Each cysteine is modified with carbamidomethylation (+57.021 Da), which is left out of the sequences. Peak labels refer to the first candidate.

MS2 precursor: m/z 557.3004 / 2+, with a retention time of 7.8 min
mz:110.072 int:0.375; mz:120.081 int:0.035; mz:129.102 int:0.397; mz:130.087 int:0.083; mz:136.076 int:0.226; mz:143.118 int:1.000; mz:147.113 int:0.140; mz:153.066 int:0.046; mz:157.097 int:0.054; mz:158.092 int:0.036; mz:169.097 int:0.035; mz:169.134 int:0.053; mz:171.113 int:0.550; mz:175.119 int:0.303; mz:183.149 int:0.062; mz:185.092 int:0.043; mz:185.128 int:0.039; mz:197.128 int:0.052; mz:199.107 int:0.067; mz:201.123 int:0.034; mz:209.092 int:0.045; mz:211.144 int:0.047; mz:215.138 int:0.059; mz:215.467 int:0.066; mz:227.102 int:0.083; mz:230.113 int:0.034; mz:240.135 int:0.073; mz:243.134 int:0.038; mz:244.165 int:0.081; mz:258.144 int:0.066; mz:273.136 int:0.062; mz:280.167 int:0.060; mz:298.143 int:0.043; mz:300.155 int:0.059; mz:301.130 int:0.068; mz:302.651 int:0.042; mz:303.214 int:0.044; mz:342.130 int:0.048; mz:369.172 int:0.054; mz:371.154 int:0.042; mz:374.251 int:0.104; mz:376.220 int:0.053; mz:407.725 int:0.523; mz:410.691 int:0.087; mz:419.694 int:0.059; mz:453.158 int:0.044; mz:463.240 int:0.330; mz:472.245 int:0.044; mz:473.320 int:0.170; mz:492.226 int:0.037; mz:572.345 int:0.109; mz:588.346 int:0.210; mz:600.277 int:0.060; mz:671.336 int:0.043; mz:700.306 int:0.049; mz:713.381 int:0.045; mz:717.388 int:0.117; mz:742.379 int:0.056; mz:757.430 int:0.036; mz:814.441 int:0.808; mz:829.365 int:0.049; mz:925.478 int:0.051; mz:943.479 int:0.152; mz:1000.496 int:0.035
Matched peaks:
175.119: y1 +R
303.214: y2 +K
374.251: y3 +A
473.320: y4 +V
588.346: y5 +D
717.388: y6 +E
814.441: y7 +P
407.725: y7++
943.479: y8 +E
472.245: y8++
171.113: b2 +GI
300.155: b3 +E
158.092: y1-NH3
925.478: y8-H2O
463.240: y8-H2O++
143.118: a2
199.107: internal EP-CO
209.092: internal EP-H2O
215.138: internal IE-CO
227.102: internal EP
243.134: internal IE
342.130: internal PED
Proposed peptide: GIEPEDVAKR (confident)
Mods: none
Chemical formula: C47H80N14O17
Monoisotopic mass: 1112.5826 Da
Explained intensity: 60%
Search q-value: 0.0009
Cleavage: one end was not made by the enzyme
Order taken from the database: G1-I2

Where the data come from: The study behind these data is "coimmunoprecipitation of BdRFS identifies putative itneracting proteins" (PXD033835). Sample species: Brachypodium distachyon. Recorded for this sample: material: leaf; health: healthy; extract: co-immunoprecipitation eluate, in-gel trypsin digest. Protein cleavage by trypsin. Fragmentation by HCD; spectra measured on Q Exactive HF.